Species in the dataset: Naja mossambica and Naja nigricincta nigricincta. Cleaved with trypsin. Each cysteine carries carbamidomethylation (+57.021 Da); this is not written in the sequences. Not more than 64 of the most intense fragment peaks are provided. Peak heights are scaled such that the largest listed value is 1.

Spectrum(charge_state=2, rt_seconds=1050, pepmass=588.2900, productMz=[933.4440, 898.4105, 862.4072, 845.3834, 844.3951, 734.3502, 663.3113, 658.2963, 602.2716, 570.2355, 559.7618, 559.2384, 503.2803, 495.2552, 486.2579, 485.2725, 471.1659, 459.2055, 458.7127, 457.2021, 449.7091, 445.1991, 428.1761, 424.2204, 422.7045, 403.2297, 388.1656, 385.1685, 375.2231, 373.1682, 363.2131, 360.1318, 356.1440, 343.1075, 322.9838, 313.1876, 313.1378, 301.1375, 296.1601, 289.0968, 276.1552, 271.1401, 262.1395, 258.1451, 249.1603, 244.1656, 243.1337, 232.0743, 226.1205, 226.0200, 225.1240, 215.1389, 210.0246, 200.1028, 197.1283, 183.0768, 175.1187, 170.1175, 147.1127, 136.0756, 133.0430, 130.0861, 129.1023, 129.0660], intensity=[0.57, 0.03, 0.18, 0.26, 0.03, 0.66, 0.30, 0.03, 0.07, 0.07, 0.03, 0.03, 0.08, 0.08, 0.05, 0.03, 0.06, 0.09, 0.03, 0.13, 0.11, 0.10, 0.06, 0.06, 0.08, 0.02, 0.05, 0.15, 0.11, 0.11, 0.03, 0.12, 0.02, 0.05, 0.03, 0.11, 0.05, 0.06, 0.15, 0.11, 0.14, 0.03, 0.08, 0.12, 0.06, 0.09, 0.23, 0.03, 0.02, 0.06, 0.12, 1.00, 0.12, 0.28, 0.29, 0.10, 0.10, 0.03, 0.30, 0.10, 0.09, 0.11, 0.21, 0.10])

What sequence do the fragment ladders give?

The precursor sits at m/z 588.2900 with charge 2+, so the neutral mass is 1174.565 Da.

y-ion ladder, read starting at the C-terminus, from H2O plus a proton (19.018):
y1 147.1127: +128.0949 = K
y2 276.1552: +129.0425 = E
y3 375.2231: +99.0679 = V
y4 503.2803: +128.0572 = Q
y5 663.3113: +160.0310 = C(+57.02)
y6 734.3502: +71.0389 = A
y7 862.4072: +128.0570 = Q
y8 933.4440: +71.0368 = A
From the end of the y ladder to the whole peptide (MH+): 242.13 = possibly E + L/I, or K + N (order not shown)

From these steps alone: [242.13 Da]AQACQVEK.

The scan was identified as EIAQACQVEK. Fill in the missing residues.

242.13 = EI (calculated 242.127)
Total: 1174.565 Da calculated, 1174.565 Da from the precursor.

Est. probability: 0.99
Assigned peaks: 215.1389 a2+ | 734.3502 y6+ | 933.4440 y8+ | 663.3113 y5+ | 147.1127 y1+ | 200.1028 int AQ | 845.3834 y7-NH3+ | 243.1337 b2+ | 129.1023 y1-H2O+ | 862.4072 y7+ | 296.1601 b3-H2O+ | 276.1552 y2+ | 360.1318 int QAC | 225.1240 b2-H2O+ | 258.1451 y2-H2O+ | 375.2231 y3+ | 130.0861 y1-NH3+ | 289.0968 int CQ | 313.1876 int IAQ | 133.0430 C(cam) immonium | 422.7045 y7-H2O++ | 495.2552 b5-H2O+ | 503.2803 y4+ | 424.2204 b4-H2O+ | 486.2579 y4-NH3+ | 388.1656 int CQV | 844.3951 y7-H2O+ | 271.1401 int AQA | 458.7127 y8-NH3++ | 232.0743 int AC | 485.2725 y4-H2O+